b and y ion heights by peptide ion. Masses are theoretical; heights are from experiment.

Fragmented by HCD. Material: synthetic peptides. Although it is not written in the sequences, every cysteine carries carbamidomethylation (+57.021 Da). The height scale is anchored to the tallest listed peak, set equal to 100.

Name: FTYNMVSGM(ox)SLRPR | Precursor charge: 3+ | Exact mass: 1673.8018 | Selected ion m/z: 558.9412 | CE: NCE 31
        mz         RA Annotation
   175.119          4         y1
   249.123         24         b2
   272.172          6         y2
   416.727          6       y7²⁺
   460.243         37       y8²⁺
   509.777         51       y9²⁺
   526.230          3         b4
   575.297         43      y10²⁺
   632.318         65      y11²⁺
   657.270          2         b5
   713.850        100      y12²⁺
   764.374         35      y13²⁺
   919.478          2         y8

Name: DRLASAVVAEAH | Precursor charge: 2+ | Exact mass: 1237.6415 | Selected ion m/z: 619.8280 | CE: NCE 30
        mz         RA Annotation
   156.077        100         y1
   227.114         42         y2
   272.135          3         b2
   356.156          8         y3
   357.201          4       b7²⁺
   385.219          1         b3
   406.735         13       b8²⁺
   427.194         13         y4
   442.253         13       b9²⁺
   506.775          4      b10²⁺
   526.262          8         y5
   542.293          1      b11²⁺
   562.315         26      y11²⁺
   614.326          4         b6
   625.330          1         y6
   696.367          3         y7
   713.394         18         b7
   783.400          3         y8
   854.437          3         y9
   883.500         16         b9
   967.521          3        y10
  1012.542         45        b10
  1083.579         59        b11

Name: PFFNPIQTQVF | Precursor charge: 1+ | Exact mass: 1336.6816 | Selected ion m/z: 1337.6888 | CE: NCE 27
        mz         RA Annotation
   245.128         12         b2
   392.197         16         b3
   393.213          3         y3
   494.261          1         y4
   506.240         97         b4
   603.293         51         b5
   622.320         11         y5
   716.377         77         b6
   832.456         76         y7
   844.435        100         b7
   945.483         53         b8
   946.499         13         y8
  1073.542         68         b9
  1093.568          3         y9
  1172.610         91        b10

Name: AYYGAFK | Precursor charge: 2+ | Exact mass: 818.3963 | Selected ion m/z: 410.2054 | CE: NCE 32
        mz         RA Annotation
   147.113         23         y1
   235.108         16         b2
   294.181         50         y2
   365.218         15         y3
   422.240         55         y4
   455.193          3         b4
   585.303        100         y5
   748.366         14         y6

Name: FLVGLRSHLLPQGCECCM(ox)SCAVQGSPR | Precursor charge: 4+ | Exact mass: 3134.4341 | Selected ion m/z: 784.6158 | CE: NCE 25
        mz         RA Annotation
   175.119          8         y1
   261.160         10         b2
   272.172         31         y2
   272.646         10       y5²⁺
   322.180         10       y6²⁺
   359.204         11         y3
   416.225         82         y4
   437.714          9       y8²⁺
   455.767          3       b8²⁺
   481.230          4       y9²⁺
   512.309         27       b9²⁺
   526.957          3      b14³⁺
   544.284        100         y5
   554.747          7      y10²⁺
   568.851         47      b10²⁺
   569.971          6      b15³⁺
   634.763          5      y11²⁺
   643.352         53         y6
   681.406         13      b12²⁺
   709.917          6      b13²⁺
   714.389         53         y7
   725.670          6      b18³⁺
   754.681         18      b19³⁺
   789.932         15      b14²⁺
   808.025          6      b20³⁺
   831.704          6      b21³⁺
   854.454         26      b15²⁺
   874.420         34         y8
   910.526          3         b8
   926.420          4      b24³⁺
   934.469         24      b16²⁺
   955.430          4      b25³⁺
   961.452         33         y9
  1000.381          8      y17²⁺
  1014.484         26      b17²⁺
  1023.610          6         b9
  1088.002         19      b18²⁺
  1108.487          7        y10
  1131.518         11      b19²⁺
  1136.694         35        b10
  1211.533         10      b20²⁺
  1247.052         25      b21²⁺
  1296.586         10      b22²⁺

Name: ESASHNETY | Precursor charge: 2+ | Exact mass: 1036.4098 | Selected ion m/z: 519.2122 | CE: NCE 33
        mz         RA Annotation
   182.081        100         y1
   217.082          5         b2
   283.129         33         y2
   512.210          6         b5
   626.253         14         b6
   663.273          5         y5
   750.305          5         y6
   755.295         18         b7
   821.342         21         y7
   856.343         14         b8
   908.374          6         y8

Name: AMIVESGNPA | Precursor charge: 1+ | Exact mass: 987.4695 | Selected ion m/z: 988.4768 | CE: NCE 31
        mz         RA Annotation
   187.108         98         y2
   203.085         53         b2
   301.151         10         y3
   316.169        100         b3
   415.237         38         b4
   445.204         14         y5
   544.280         21         b5
   631.312          8         b6
   673.315          4         y7
   688.333          8         b7
   802.376         12         b8

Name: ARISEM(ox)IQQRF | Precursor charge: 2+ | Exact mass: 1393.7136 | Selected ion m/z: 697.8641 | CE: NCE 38
        mz         RA Annotation
   166.086         20         y1
   228.146        100         b2
   322.187         30         y2
   341.230         20         b3
   352.673         10       b6²⁺
   428.262         20         b4
   450.246         30         y3
   557.304        100         b5
   578.305         60         y4
   615.325         20      b10²⁺
   691.389         50         y5
   704.340         40         b6
   817.424         20         b7
   838.424         10         y6
   945.482         10         b8
  1054.499         20         y8

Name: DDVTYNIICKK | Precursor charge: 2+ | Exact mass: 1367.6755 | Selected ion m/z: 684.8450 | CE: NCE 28
        mz         RA Annotation
   147.113         12         y1
   231.061         46         b2
   275.208         15         y2
   330.130         50         b3
   431.177         50         b4
   435.238         50         y3
   469.760         15       y7²⁺
   520.284         69       y8²⁺
   548.323         46         y4
   569.818         77       y9²⁺
   594.241          4         b5
   627.332         23      y10²⁺
   661.407         23         y5
   708.284          8         b6
   775.449         73         y6
   821.368         15         b7
   938.513         81         y7
  1039.560        100         y8
  1138.629          8         y9

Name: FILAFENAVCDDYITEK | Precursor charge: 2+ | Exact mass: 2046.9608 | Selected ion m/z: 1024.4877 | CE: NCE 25
        mz         RA Annotation
   147.113          7         y1
   261.160         63         b2
   276.155          9         y2
   374.244         59         b3
   377.203         61         y3
   445.281         42         b4
   490.287         17         y4
   592.349         17         b5
   653.350         13         y5
   664.295          2      y11²⁺
   721.392         16         b6
   728.817          2      y12²⁺
   768.377         12         y6
   802.351          9      y13²⁺
   835.435          8         b7
   837.869          8      y14²⁺
   883.404         19         y7
   894.411         28      y15²⁺
   906.472         23         b8
   950.953          1      y16²⁺
  1005.540         13         b9
  1043.435        100         y8
  1142.503         75         y9
  1165.571          2        b10
  1213.541         42        y10
  1327.583         59        y11
  1395.625          3        b12
  1456.626         55        y12
  1558.688          4        b13
  1603.694         50        y13
  1671.772          4        b14
  1674.732         27        y14
  1787.816         10        y15

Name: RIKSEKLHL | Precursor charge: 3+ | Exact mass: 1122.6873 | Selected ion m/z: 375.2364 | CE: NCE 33
        mz         RA Annotation
   132.102         76         y1
   243.163         24       b4²⁺
   269.161        100         y2
   270.192         63         b2
   382.245         28         y3
   398.287         65         b3
   428.274         13       b7²⁺
   496.804         27       b8²⁺
   510.340         14         y4
   614.362         27         b5
   726.414         11         y6
   742.457         25         b6
   855.541         12         b7

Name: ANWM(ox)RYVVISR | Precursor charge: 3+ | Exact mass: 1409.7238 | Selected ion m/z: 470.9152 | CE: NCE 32
        mz         RA Annotation
   175.119         30         y1
   186.087         24         b2
   188.121          1       y3²⁺
   237.655          3       y4²⁺
   262.151         21         y2
   338.155          4       b5²⁺
   372.167          3         b3
   375.235         55         y3
   446.772         20       y7²⁺
   474.303        100         y4
   520.289         34       y8²⁺
   573.372         20         y5
   613.329         55       y9²⁺
   618.813          9      b10²⁺
   670.351         20      y10²⁺
   675.303          5         b5
   736.435         11         y6
   838.366          5         b6
   937.435          4         b7

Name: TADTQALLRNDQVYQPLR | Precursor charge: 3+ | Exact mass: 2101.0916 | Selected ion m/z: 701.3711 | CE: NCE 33
        mz         RA Annotation
   173.092         40         b2
   175.119         20         y1
   288.119         19         b3
   385.256         15         y3
   389.167          5         b4
   513.314          5         y4
   644.841         17      y10²⁺
   676.378         29         y5
   701.383         64      y11²⁺
   757.926         27      y12²⁺
   775.446         18         y6
   793.444         81      y13²⁺
   857.473         43      y14²⁺
   903.505         27         y7
   907.997         47      y15²⁺
   965.511        100      y16²⁺
  1001.029         10      y17²⁺
  1132.575          4         y9